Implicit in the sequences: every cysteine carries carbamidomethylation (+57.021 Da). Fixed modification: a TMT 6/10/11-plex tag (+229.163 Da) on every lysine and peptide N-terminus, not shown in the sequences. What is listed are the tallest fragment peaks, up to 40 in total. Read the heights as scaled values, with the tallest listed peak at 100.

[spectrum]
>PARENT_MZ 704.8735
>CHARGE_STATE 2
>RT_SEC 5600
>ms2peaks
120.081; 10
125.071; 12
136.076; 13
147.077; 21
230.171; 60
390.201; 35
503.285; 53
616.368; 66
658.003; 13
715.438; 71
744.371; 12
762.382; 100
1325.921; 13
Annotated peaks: {"715.438": "b_4", "616.368": "b_3", "230.171": "cleaved tag", "503.285": "b_2", "390.201": "b_1", "147.077": "y_1", "136.076": "imm. Y"}
Possible peptides:
* CLIVYPWTQ - 99%
Molecular formula: C64[13C]4H102N13[15N]O16S
Precursor mass error: -7.0 ppm
Backbone bonds with an ion: 5 of 8
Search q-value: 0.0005
Measured neutral mass: 1407.732 Da

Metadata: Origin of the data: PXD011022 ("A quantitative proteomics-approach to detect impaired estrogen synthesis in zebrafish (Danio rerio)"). This one is from Danio rerio. The peptides come from proteins digested with trypsin. Instrument: Q Exactive.